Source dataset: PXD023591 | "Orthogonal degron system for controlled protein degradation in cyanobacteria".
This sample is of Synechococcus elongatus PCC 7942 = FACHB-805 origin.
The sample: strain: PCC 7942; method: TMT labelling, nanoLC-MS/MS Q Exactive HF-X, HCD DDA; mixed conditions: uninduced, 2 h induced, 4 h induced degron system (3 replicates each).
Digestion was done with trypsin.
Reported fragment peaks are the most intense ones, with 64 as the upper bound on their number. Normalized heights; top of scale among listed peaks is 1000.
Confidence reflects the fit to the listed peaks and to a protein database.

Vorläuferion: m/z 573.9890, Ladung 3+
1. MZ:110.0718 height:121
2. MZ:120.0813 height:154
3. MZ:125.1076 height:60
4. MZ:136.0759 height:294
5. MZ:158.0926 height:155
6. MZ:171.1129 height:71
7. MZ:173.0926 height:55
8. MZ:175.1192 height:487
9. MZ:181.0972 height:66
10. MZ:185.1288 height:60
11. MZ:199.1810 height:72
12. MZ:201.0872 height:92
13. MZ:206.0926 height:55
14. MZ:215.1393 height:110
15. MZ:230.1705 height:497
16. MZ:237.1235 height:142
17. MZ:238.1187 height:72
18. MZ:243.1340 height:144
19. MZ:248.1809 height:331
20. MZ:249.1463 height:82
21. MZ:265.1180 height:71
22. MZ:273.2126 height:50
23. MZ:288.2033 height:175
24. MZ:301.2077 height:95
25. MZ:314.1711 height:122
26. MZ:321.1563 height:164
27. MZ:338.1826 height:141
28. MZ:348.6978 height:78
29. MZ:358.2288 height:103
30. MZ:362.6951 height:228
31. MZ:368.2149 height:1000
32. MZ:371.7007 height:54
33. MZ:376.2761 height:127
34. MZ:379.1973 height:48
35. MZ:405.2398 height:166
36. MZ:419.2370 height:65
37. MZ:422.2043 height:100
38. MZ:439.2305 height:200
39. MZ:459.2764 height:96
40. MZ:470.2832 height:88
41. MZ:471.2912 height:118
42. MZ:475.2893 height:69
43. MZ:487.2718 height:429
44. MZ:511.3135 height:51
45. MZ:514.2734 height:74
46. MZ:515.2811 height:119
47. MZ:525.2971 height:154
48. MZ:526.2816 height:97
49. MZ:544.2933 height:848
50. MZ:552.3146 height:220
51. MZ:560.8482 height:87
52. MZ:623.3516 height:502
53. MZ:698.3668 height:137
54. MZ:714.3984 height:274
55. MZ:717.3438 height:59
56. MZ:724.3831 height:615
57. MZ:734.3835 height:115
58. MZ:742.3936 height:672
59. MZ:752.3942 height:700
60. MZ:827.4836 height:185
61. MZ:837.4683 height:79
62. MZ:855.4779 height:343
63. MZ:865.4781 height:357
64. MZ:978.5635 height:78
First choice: [+229.1629]-AGEGPTLIEALTYR
Confidence: 99%
Lower-ranked matches: none close
Elemental formula: C74[13C]4H127N18[15N]O24 | Theoretical neutral mass: 1718.9406 Da | Source protein: Pyruvate dehydrogenase E1 component subunit alpha (pdhA, Q31LU5) | Order not shown by the fragments: P5-T6
Ions assigned:
544.2933 b4
752.3942 y6
742.3936 b6
724.3831 b6-H2O
623.3516 y5
230.1705 tag ion
175.1192 y1
487.2718 b3
865.4781 y7
855.4779 b7
136.0759 imm Y
714.3984 a6
552.3146 y4
439.2305 y3
827.4836 a7
321.1563 y2-NH3
158.0926 y1-NH3
243.1340 internal IE
237.1235 internal TY-CO
338.1826 y2
314.1711 internal IEA
734.3835 y6-H2O
215.1393 internal TL
358.2288 b2
422.2043 y3-NH3
526.2816 b4-H2O
459.2764 a3
301.2077 b1
201.0872 internal EA
837.4683 b7-H2O
978.5635 y8
265.1180 internal TY
185.1288 internal AL
173.0926 internal EA-CO
273.2126 a1